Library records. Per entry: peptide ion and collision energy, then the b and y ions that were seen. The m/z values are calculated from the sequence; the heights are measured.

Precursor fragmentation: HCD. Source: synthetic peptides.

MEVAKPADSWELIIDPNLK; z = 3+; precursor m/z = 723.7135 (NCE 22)
	147.113/300 "y1"
	261.090/1300 "b2"
	360.159/700 "b3"
	406.747/500 "y7^2"
	431.196/500 "b4"
	463.289/600 "y8^2"
	471.293/3401 "y4"
	527.811/200 "y9^2"
	558.263/1000 "b10^2"
	559.291/1000 "b5"
	586.320/3301 "y5"
	622.784/7900 "b11^2"
	656.344/200 "b6"
	664.366/200 "y11^2"
	679.326/5898 "b12^2"
	699.404/10000 "y6"
	735.869/1700 "b13^2"
	792.411/300 "b14^2"
	812.488/6099 "y7"
	842.408/500 "b8"
	905.491/500 "y16^2"
	925.572/3201 "y8"
	929.440/1000 "b9"
	955.025/1100 "y17^2"
	1012.014/200 "b18^2"
	1019.546/300 "y18^2"
	1054.614/1000 "y9"
	1115.519/1300 "b10"
	1244.562/2300 "b11"
	1357.646/1500 "b12"

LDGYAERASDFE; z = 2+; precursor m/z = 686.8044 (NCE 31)
	148.060/4399 "y1"
	229.118/6602 "b2"
	286.140/3701 "b3"
	295.129/3899 "y2"
	403.196/2500 "b7^2"
	539.744/1000 "b10^2"
	724.326/1600 "y6"
	805.384/1200 "b7"
	853.369/3401 "y7"
	924.406/10000 "y8"
	963.453/1500 "b9"
	1078.480/6299 "b10"
	1087.469/1899 "y9"
	1144.491/6499 "y10"
	1225.548/1700 "b11"
	1259.517/4600 "y11"

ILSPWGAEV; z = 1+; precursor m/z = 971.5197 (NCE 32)
	227.175/600 "b2"
	247.129/200 "y2"
	314.207/600 "b3"
	411.260/300 "b4"
	561.267/1400 "y5"
	597.340/500 "b5"
	654.361/1000 "b6"
	658.320/10000 "y6"
	725.398/800 "b7"
	745.352/2700 "y7"
	854.441/600 "b8"

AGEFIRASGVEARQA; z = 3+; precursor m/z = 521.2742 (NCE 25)
	129.066/1899 "b2"
	258.108/2000 "b3"
	287.651/300 "y5^2"
	337.185/300 "y6^2"
	337.685/300 "b6^2"
	373.203/100 "b7^2"
	374.215/400 "y3"
	405.177/600 "b4"
	416.719/300 "b8^2"
	445.252/2500 "y4"
	494.764/200 "b10^2"
	518.261/200 "b5"
	522.781/2200 "y10^2"
	559.285/200 "b11^2"
	574.294/4399 "y5"
	579.323/4600 "y11^2"
	652.857/10000 "y12^2"
	672.855/100 "b13^2"
	673.363/500 "y6"
	674.362/300 "b6"
	717.378/4299 "y13^2"
	730.384/900 "y7"
	736.884/500 "b14^2"
	745.399/200 "b7"
	745.889/5601 "y14^2"
	817.416/200 "y8"
	832.431/300 "b8"
	888.453/100 "y9"
	889.453/1300 "b9"
	988.521/400 "b10"